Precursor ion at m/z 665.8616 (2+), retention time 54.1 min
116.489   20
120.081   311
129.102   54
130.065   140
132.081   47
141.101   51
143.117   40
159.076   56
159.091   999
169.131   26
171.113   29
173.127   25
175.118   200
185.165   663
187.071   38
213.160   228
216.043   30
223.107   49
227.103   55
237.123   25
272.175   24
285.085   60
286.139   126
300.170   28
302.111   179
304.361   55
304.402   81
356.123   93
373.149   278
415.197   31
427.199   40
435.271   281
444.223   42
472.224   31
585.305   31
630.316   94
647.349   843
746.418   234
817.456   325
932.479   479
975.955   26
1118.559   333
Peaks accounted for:
175.118	y1
435.271	y3
647.349	y5
746.418	y6
817.456	y7
932.479	y8
1118.559	y9
213.160	b2
585.305	b5
630.316	y5-NH3
185.165	a2
143.117	int. AV-CO
159.076	int. DA-CO
171.113	int. AV
187.071	int. DA
272.175	int. LW-CO
286.139	int. DAV
300.170	int. LW
302.111	int. WD
373.149	int. WDA
415.197	int. LWD
120.081	imm. F
159.091	imm. W
What it could be:
#1 VLWDAVPDFLR 99%
PTMs: none
Formula: C64H95N15O16
Monoisotopic mass: 1329.7081 Da
Bonds covered: 7 of 10
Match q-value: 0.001
From protein: phosphoenolpyruvate carboxylase (PCOR1329_LOCUS59042, A0ABN9VP32)
Protein positions: 282-292
Precursor neutral mass: 1329.709 Da
Cleavage: one end was not made by the enzyme
Order not fixed by the main ion series: V1-L2, P7-D8, F9-L10

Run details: The sample material stems from Prorocentrum donghaiense. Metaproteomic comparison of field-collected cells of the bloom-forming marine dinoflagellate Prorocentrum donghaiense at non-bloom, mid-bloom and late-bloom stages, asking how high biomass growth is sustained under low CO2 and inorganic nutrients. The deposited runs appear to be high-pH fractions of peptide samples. The sample: material: cells (field phytoplankton); setting: coastal sea, dinoflagellate bloom area; extract: tryptic peptides, high-pH reversed-phase fraction. The protease used was trypsin. Instrument and fragmentation method: Q Exactive HF, HCD.